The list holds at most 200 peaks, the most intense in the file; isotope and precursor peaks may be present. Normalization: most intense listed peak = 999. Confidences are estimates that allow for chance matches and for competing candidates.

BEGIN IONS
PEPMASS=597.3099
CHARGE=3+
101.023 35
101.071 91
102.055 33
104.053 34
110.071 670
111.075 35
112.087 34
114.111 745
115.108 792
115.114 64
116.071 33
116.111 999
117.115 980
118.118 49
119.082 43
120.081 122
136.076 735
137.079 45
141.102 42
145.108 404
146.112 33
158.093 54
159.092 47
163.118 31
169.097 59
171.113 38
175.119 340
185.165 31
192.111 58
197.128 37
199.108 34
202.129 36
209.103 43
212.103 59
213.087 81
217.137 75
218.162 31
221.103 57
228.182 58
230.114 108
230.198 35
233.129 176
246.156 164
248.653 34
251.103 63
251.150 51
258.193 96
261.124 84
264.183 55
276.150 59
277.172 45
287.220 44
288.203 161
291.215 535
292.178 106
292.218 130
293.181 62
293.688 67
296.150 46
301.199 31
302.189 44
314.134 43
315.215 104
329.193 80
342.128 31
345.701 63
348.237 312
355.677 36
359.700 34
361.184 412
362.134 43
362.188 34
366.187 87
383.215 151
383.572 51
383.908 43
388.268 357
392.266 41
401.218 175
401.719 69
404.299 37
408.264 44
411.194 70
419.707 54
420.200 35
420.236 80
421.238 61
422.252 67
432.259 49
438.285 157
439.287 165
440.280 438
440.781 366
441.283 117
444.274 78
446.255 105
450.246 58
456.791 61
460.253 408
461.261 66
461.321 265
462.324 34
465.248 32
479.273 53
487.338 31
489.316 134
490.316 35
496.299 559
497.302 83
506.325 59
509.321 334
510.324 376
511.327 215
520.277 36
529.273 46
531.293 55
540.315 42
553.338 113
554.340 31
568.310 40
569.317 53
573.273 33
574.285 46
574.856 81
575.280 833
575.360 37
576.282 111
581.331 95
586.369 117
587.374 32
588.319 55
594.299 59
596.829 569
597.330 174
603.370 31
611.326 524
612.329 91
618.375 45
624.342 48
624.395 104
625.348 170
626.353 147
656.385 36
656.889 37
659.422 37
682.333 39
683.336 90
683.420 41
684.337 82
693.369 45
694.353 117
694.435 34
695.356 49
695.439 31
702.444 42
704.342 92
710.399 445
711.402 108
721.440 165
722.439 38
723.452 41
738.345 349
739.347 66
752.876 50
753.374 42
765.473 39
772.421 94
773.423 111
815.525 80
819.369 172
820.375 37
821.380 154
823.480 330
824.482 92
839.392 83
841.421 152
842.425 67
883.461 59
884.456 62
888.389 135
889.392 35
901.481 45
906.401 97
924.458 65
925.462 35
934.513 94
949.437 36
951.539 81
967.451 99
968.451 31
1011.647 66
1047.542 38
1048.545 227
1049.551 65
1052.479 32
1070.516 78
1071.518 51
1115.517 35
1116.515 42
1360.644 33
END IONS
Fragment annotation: 175.119 = y1 | 383.215 = y3 | 192.111 = y3^2 | 496.299 = y4 | 248.653 = y4^2 | 611.326 = y5 | 710.399 = y6 | 823.480 = y7 | 951.539 = y8 | 246.156 = b1 | 361.184 = b2 | 460.253 = b3 | 575.280 = b4 | 738.345 = b5 | 839.392 = b6 | 967.451 = b7 | 158.093 = y1-NH3 | 366.187 = y3-NH3 | 479.273 = y4-NH3 | 594.299 = y5-NH3 | 693.369 = y6-NH3 | 934.513 = y8-NH3 | 821.380 = b6-H2O | 949.437 = b7-H2O | 218.162 = a1 | 432.259 = a3 | 209.103 = int. HA | 212.103 = int. TQ-H2O | 230.114 = int. TQ | 251.150 = int. LH | 465.248 = int. VDLH | 101.071 = Q immonium | 110.071 = H immonium | 112.087 = R-NH3 immonium | 136.076 = Y immonium | 145.108 = tag ion | 114.111 = reporter ion | 115.108 = reporter ion | 115.114 = reporter ion | 116.111 = reporter ion | 117.115 = reporter ion | 111.075 = H immonium M+1 | 118.118 = reporter ion M+1 | 137.079 = Y immonium M+1 | 146.112 = tag ion M+1 | 362.188 = b2 M+1 | 461.261 = b3 M+1 | 497.302 = y4 M+1 | 576.282 = b4 M+1 | 612.329 = y5 M+1 | 711.402 = y6 M+1 | 739.347 = b5 M+1 | 824.482 = y7 M+1 | 968.451 = b7 M+1
Plausible peptides: {"[+144.1021]-TDVN[+0.9840]YTQLVDLHAR": "99%"}
Monoisotopic mass: 1788.9128 Da | Precursor mass error: -2.8 ppm | Share of listed intensity explained: 48% | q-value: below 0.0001 | Observed mass: 1788.908 Da | Residues whose order the peaks leave open: H12-A13

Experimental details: The sample was prepared from Mus musculus. Digest: trypsin. Acquired on Q Exactive.